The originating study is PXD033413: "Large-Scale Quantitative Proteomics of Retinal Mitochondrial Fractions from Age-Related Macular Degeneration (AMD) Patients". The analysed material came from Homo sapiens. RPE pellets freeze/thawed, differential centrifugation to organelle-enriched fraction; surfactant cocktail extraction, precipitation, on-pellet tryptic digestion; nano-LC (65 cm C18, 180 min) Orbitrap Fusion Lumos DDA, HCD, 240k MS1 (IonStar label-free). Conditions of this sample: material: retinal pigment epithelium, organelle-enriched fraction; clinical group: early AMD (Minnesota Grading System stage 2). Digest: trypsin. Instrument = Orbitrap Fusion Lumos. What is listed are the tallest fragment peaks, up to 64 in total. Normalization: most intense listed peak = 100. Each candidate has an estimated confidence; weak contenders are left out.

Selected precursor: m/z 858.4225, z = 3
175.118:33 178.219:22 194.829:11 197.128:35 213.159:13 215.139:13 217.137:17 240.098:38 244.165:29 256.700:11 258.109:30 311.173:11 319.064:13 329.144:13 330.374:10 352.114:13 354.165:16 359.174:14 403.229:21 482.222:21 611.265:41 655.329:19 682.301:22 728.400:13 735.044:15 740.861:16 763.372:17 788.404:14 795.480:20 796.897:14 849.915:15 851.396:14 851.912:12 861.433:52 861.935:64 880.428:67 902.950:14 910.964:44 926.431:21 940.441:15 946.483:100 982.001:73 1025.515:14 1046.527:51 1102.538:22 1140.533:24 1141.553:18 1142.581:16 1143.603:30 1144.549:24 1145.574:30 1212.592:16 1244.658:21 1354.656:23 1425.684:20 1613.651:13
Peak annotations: y1 +R (175.118), y3 +LD (403.229), y7 (880.428), y13++ (796.897), y14++ +E (861.433), y15++ +V (910.964), y16++ +A (946.483), y17++ +A (982.001), y18++ +E (1046.527), b3 +(pyro)-EIE (354.165), b4 +Q (482.222), b5 +E (611.265), b6 +A (682.301), y13-NH3++ (788.404), a2 (197.128), EQ-H2O internal (240.098), EQ internal (258.109), QEA internal (329.144), y14++ isotope (861.935)
Leading candidate: (pyro)-EIEQEAAVELSQLRDPQHDLDR (leaning)